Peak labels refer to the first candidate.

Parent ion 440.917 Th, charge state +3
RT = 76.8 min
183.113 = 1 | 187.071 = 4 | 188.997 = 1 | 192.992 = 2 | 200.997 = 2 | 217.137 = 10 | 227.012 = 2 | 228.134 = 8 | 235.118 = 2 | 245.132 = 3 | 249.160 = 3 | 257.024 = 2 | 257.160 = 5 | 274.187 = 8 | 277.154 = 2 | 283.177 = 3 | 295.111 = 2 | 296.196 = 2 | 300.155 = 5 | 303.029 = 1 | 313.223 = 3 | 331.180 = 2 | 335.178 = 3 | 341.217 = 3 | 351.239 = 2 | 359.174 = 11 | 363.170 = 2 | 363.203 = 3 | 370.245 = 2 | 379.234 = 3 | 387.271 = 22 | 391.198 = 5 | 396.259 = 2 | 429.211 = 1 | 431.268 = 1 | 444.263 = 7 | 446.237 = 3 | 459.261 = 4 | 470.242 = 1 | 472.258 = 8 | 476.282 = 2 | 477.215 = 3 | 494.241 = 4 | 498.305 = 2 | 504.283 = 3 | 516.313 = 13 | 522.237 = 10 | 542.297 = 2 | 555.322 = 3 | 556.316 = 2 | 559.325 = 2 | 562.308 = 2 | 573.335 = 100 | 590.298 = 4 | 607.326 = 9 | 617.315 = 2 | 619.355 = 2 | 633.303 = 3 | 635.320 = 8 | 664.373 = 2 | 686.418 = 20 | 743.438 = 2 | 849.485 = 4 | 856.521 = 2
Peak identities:
y5	573.335
y3	387.271
y6	686.418
y4	516.313
b4	359.174
a2	217.137
a6	607.326
b5	472.258
int. IGG	228.134
b6	635.320
y2	274.187
a5	444.263
int. LGE	300.155
int. GGLY	391.198
y2-17	257.160
int. GE	187.071
y7	849.485
b2	245.132
int. IGGL	341.217
y5-18	555.322
int. LY-28	249.160
y3-17	370.245
y4-18	498.305
int. LY	277.154
a4	331.180
b6-18	617.315
Hits:
#1 MIGGLYLGELVR | 99%
PTMs: none
Formula: C60H101N15O16S
Calculated mass: 1319.7271 Da
Explained intensity: 75%
Backbone bonds with an ion: 8 of 11
Protein's organism: Homo sapiens
Precursor neutral mass: 1319.729 Da
Order not shown by the fragments: M1-I2, V11-R12

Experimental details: Sampled organism(s): Homo sapiens. Experimental condition: material: exosomes (extracellular vesicles) from AML blasts; clinical group: acute myeloid leukemia; method: LC-MS/MS, Q Exactive. Peptides were produced with trypsin as the protease. Fragmented using HCD.